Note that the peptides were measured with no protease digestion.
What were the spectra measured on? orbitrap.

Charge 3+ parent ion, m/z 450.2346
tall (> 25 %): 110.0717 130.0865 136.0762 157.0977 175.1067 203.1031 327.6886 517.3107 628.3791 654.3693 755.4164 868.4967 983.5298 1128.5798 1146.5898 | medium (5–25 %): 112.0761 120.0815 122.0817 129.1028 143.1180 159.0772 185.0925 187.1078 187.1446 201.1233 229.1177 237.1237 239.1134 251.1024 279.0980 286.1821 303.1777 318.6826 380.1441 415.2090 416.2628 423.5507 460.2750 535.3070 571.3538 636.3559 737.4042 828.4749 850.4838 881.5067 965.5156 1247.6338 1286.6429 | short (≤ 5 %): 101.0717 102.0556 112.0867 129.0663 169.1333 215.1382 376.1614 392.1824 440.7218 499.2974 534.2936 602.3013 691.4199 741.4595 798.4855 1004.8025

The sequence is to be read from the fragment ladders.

The precursor ion (m/z 450.2346, charge 3+) has a neutral mass of 1347.682 Da.

From the C-terminus, the y series, with water plus one proton (19.018) as its origin:
y2 303.1777: +284.1599 = a gap that may be Q + R (this step gives no order)
y3 416.2628: +113.0851 = L/I
y4 517.3107: +101.0479 = T
y5 654.3693: +137.0586 = H
y6 755.4164: +101.0471 = T
y7 868.4967: +113.0803 = L/I
y8 983.5298: +115.0331 = D
y9 1146.5898: +163.0600 = Y
y10 1247.6338: +101.0440 = T
Last y ion to whole peptide (MH+): 101.06 = T

From these steps alone: TTYDLTHTL<284.1599>. I and L are not distinguished.

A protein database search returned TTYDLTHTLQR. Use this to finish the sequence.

QR weighs 284.160, for the gap of 284.1599.
The whole peptide comes to 1347.678 Da, against 1347.682 measured.

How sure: 99%
Interpreted peaks:
ion	m/z
immonium Q	101.07
immonium H	110.07
immonium R-NH3	112.09
immonium Y	136.08
a2	175.11
b2-H2O	185.09
internal LT-CO	187.14
internal DL-CO	201.12
b2	203.10
internal LT	215.14
internal DL	229.12
internal TH	239.11
internal YD-CO	251.10
internal YD	279.10
y2	303.18
y5-H2O++	318.68
y5++	327.69
internal TYD	380.14
internal YDL	392.18
y3	416.26
y4-H2O	499.30
y4	517.31
y5-H2O	636.36
y5	654.37
y6-H2O	737.40
y6	755.42
y7-H2O	850.48
y7	868.50
y8-H2O	965.52
y8	983.53
y9-H2O	1128.58
y9	1146.59
y10	1247.63